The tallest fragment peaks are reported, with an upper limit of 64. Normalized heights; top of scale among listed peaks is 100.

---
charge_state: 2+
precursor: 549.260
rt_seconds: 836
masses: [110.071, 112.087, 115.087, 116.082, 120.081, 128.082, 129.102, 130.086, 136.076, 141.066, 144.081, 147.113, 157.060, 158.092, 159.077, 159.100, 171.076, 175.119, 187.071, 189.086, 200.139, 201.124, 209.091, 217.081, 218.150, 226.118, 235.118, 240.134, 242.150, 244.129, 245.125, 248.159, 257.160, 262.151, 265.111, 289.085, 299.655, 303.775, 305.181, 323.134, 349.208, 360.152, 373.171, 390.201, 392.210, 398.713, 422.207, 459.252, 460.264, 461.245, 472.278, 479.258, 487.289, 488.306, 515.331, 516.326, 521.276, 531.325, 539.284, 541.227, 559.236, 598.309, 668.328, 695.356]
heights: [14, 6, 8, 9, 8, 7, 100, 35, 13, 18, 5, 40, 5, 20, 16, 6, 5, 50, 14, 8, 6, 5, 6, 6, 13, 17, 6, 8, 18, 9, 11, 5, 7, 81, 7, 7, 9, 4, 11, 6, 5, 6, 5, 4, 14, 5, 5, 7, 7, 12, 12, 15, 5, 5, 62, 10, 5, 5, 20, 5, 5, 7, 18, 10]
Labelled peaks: 147.11 [y1 +K], 218.15 [y2 +A], 305.18 [y3 +S], 392.21 [y4 +S], 539.28 [y5 +F], 668.33 [y6 +E], 398.71 [y7^2 +K], 187.07 [b2 +AD], 559.24 [b5 +DKE], 129.10 [y1-H2O], 130.09 [y1-NH3], 200.14 [y2-H2O], 201.12 [y2-NH3], 521.28 [y5-H2O], 390.20 [y7-NH3^2], 541.23 [b5-H2O], 159.08 [a2], 373.17 [int(DKE)], 120.08 [imm F]
Peptide candidates:
1. ADDKEFSSAK [0.99]
Chemical formula: C46H72N12O19 | Share of listed intensity explained: 37% | Backbone bonds with an ion: 8 of 9 | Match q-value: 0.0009 | Source protein: Ubiquitin conjugation factor E4 B (Ube4B, Q9VK44) | Residues: 274-283 | Taxon: Drosophila melanogaster | Order not shown by the fragments: A1-D2

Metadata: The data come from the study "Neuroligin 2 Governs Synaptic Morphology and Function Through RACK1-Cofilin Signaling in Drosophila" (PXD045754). The biological source of the sample is Drosophila melanogaster. The sample: extract: affinity pull-down. Proteolytic enzyme: trypsin. MS/MS on Q Exactive, fragmentation by HCD.